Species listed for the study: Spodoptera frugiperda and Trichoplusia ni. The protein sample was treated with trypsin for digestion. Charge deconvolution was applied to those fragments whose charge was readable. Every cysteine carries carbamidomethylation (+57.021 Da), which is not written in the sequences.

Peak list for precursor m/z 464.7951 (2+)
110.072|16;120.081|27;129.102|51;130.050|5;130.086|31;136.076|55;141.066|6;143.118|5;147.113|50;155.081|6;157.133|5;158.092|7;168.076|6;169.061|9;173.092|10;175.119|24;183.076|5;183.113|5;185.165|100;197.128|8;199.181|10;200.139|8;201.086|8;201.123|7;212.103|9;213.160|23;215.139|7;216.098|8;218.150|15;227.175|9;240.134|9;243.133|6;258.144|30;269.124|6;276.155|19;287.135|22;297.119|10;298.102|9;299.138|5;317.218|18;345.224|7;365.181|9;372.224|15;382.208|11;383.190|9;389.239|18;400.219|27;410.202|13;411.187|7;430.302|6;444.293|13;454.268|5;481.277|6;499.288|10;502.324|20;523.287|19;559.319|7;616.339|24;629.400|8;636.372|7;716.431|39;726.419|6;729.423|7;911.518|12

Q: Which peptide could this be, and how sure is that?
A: VLSGAALVAK
Chance of being right: 99%

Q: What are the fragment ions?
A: y1-H2O+ at 129.102; y1-NH3+ at 130.086; y1+ at 147.113; a2+ at 185.165; y2-H2O+ at 200.139; y2-NH3+ at 201.123; b2+ at 213.160; int. SGA at 216.098; y2+ at 218.150; int. LSG-H2O at 240.134; int. LSG at 258.144; int. SGAA at 287.135; y3+ at 317.218; y4+ at 430.302; b6-H2O+ at 481.277; b6+ at 499.288; y7+ at 629.400; y8+ at 716.431

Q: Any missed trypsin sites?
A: No site was missed.

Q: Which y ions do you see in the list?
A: y1, y2, y3, y4, y7 and y8.

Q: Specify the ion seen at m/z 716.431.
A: The identity of the m/z 716.431 peak is y8+: the last 8 residues (SGAALVAK), charge 1+.

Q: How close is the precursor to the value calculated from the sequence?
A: Theoretical m/z = 464.7949, thus error = +0.4 ppm.